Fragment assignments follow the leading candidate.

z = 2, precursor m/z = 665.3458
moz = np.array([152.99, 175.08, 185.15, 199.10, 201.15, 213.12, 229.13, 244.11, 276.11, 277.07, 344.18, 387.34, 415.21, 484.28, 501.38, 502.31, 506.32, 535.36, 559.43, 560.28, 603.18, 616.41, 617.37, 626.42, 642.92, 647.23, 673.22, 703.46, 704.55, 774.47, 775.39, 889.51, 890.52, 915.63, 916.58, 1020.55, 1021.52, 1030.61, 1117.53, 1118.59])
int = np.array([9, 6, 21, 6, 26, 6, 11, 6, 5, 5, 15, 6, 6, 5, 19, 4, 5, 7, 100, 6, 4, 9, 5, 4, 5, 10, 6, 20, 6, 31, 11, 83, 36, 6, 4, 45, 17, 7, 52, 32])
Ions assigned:
- y_1, 175.08
- a_2, 185.15
- b_2, 213.12
- y_3, 387.34
- y_4-NH3, 484.28
- y_4, 501.38
- y_4 isotope, 502.31
- y_10++, 559.43
- y_5, 616.41
- y_6, 703.46
- y_6 isotope, 704.55
- y_7, 774.47
- y_7 isotope, 775.39
- y_8, 889.51
- y_8 isotope, 890.52
- y_9, 1020.55
- y_9 isotope, 1021.52
- y_10, 1117.53
- y_10 isotope, 1118.59
Suggested sequence: VIPMDASDNIVR, confident, 99%
Mods: none | Molecular formula: C56H96N16O19S | Precursor mass error: +0.9 ppm | Explained intensity: 77% | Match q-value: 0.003 | Precursor neutral mass: 1328.677 Da

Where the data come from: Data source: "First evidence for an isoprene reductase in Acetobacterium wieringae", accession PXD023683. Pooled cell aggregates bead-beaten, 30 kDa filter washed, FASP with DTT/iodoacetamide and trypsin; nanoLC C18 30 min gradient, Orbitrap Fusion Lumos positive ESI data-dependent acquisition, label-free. Experimental condition: organism: enrichment culture (Acetobacterium wieringae and Comamonas sp.); material: cells; medium: H2/bicarbonate minimal medium; treatment: isoprene; time: 10 days. Protein cleavage by trypsin. Instrument: Orbitrap Fusion Lumos, HCD. Expect fragment mass errors of up to 0.5 m/z.